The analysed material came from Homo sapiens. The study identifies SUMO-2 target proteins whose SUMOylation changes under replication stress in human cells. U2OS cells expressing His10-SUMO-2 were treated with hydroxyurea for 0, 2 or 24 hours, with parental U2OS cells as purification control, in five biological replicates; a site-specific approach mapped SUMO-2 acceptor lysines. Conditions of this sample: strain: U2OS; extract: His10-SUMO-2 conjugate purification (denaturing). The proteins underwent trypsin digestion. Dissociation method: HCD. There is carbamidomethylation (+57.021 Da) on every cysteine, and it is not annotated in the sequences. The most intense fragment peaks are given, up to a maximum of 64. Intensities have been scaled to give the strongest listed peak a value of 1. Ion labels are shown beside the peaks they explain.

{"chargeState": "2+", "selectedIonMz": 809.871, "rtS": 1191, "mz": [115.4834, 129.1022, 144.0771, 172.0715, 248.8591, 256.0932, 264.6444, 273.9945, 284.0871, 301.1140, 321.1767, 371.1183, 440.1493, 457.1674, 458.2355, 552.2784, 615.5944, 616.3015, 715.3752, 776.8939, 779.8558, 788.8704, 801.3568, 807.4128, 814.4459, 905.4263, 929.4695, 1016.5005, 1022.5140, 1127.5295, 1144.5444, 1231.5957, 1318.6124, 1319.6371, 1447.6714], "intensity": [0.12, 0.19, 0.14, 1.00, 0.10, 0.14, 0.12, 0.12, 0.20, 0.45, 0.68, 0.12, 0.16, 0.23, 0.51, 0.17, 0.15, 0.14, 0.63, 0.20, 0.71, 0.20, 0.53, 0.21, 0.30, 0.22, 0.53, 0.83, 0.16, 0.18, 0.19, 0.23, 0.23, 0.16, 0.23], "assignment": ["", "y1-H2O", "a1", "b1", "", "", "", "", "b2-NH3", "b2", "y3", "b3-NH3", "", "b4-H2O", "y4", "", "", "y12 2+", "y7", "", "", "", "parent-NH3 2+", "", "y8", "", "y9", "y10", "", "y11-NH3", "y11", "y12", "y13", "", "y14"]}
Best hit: [Carbamyl]-QESSQSDVGSLHSSK (0.99)
Modified residues: carbamylation on the N-terminus; Theoretical neutral mass: 1617.7231 Da; Share of listed intensity explained: 72%; Bonds covered: 10 of 14; Residues whose order the peaks leave open: G9-L11, S13-K15